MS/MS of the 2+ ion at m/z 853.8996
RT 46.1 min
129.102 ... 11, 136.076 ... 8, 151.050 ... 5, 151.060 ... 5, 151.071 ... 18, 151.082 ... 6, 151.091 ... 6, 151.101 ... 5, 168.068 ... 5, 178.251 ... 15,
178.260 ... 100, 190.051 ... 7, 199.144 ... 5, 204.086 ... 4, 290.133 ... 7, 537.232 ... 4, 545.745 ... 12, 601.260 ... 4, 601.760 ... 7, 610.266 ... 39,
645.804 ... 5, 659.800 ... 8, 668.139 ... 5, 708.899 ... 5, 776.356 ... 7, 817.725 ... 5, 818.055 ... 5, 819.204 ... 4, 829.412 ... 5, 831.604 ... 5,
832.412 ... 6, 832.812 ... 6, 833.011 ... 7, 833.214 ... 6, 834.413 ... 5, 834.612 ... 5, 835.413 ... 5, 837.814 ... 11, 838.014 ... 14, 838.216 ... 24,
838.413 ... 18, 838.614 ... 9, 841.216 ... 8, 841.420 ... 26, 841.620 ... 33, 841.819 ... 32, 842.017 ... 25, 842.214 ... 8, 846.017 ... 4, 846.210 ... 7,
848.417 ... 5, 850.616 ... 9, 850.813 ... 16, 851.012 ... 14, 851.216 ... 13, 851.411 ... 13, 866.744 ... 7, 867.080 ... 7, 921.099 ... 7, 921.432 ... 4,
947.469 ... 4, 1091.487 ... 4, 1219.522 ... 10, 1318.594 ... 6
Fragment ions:
- y3 +VGD, 290.133
- b7, 776.356
- b10^2 +NAE, 545.745
- b11 +E, 1219.522
- b11^2, 610.266
- b12 +V, 1318.594
- b12^2, 659.800
- b10-17^2, 537.232
- b11-18^2, 601.260
Peptide: NGEKM(ox)SINAEEVVVGD - high
Modified residues: oxidation on M5
Elemental formula: C69H115N19O29S
Precursor mass error: +1.0 ppm
Intensity explained: 14%
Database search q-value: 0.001
Organism: Homo sapiens
Order not fixed by the main ion series: N1-I7, N8-E10, V14-D16

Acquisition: The sample was prepared from Homo sapiens. The sample: material: brain tumor tissue; clinical group: medulloblastoma; extract: HLA class II immunoprecipitation (Tü39 and L243). Prep note: protease digestion skipped. The spectra come from Orbitrap Fusion Lumos, and fragmentation was by HCD.